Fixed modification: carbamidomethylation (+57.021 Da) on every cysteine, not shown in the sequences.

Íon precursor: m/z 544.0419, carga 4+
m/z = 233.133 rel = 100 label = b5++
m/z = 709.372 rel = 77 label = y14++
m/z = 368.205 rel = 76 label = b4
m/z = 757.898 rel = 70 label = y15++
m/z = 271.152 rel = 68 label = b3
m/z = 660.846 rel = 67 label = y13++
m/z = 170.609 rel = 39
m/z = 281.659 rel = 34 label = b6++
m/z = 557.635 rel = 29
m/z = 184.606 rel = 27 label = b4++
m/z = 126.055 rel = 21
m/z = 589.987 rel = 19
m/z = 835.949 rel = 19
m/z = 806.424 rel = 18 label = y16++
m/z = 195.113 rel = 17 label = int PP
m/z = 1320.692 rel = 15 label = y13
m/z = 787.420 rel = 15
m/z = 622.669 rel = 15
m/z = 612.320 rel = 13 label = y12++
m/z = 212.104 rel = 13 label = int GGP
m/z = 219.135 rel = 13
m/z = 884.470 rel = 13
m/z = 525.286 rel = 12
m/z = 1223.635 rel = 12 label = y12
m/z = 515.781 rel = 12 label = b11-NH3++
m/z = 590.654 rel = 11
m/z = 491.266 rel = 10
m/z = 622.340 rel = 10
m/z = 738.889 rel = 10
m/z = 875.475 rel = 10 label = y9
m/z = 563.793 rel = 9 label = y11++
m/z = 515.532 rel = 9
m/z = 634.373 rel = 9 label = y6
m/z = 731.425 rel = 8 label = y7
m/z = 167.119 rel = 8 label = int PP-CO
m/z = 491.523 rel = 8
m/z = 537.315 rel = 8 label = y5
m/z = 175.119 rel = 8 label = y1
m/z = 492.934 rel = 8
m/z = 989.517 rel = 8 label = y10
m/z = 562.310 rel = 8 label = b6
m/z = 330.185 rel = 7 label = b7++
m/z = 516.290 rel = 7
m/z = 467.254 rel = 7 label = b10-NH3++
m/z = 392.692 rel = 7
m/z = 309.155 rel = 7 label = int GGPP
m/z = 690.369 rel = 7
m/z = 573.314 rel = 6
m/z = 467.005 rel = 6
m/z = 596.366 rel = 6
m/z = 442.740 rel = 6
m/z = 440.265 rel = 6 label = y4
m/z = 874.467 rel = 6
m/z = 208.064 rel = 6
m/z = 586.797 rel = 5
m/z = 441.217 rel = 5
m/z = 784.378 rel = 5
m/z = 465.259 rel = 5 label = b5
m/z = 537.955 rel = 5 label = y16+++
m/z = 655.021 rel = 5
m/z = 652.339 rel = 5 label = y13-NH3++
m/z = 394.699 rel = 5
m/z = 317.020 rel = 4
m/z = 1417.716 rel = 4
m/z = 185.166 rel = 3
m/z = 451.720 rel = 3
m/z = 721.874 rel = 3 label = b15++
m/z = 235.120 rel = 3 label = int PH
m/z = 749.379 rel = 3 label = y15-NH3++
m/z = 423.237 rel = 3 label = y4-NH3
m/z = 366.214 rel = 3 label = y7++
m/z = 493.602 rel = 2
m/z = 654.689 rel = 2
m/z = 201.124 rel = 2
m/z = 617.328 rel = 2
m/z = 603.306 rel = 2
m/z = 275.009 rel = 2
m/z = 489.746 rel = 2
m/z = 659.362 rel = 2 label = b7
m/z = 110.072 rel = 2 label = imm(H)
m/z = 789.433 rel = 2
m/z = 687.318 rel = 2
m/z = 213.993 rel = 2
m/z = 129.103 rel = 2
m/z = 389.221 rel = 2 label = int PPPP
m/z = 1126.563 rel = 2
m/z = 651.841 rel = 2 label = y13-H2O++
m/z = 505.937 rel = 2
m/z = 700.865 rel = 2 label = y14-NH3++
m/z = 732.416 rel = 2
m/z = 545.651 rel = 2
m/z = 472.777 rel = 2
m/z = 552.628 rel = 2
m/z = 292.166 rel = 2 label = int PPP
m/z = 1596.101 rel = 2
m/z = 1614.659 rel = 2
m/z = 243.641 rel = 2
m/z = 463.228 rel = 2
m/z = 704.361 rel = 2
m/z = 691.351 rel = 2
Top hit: RGGPPPPPPPPHNSGPPPPPAR - 0.99
Modified residues: none
Elemental formula: C99H149N31O25
Bond coverage: 16 of 21
Species: Homo sapiens

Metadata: Species of origin: Homo sapiens. The method of fragmentation was HCD.